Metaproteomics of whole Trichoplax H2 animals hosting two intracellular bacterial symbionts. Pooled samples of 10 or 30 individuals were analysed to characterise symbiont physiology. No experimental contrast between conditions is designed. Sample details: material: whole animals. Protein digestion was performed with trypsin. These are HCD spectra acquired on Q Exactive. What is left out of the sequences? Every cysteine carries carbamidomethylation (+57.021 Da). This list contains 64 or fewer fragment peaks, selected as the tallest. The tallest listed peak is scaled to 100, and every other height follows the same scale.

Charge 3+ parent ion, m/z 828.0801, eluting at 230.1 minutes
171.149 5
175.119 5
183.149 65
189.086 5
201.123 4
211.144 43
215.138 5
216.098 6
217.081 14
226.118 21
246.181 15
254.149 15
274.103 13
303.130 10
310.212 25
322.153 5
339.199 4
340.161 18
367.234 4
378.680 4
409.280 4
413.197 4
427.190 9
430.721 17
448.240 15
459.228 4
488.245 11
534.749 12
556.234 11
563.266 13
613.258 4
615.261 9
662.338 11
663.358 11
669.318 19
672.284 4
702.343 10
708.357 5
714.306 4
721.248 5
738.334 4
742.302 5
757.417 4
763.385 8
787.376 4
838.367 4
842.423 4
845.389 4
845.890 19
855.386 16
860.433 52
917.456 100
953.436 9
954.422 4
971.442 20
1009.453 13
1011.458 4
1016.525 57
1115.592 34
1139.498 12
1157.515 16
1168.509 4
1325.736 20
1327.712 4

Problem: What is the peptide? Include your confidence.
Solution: DAPQNSEISSQPIVVGPTVDSDVK
Probability: 0.99

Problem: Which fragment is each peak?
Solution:
y2+	246.181
y4+	448.240
y5+	563.266
y6+	662.338
y7+	763.385
y8+	860.433
y8++	430.721
y9+	917.456
y9++	459.228
y10+	1016.525
y11+	1115.592
y13+	1325.736
b6+	613.258
b7+	742.302
b8+	855.386
b11+	1157.515
y8-H2O+	842.423
b11-H2O+	1139.498
a7+	714.306
internal PI-CO	183.149
internal SE-CO	189.086
internal IS	201.123
internal PI	211.144
internal SQ	216.098
internal SE	217.081
internal PQ	226.118
internal VGP	254.149
internal SSQ	303.130
internal PIV	310.212
internal PQN	340.161
internal PIVV	409.280
internal PQNS	427.190
internal PQNSE	556.234
internal PTVDSD	615.261
internal PQNSEI	669.318

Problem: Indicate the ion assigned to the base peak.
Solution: That's y9+ at m/z 917.456, in other words the last 9 residues (GPTVDSDVK), charge 1+.

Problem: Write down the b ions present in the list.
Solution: b6, b7, b8 and b11.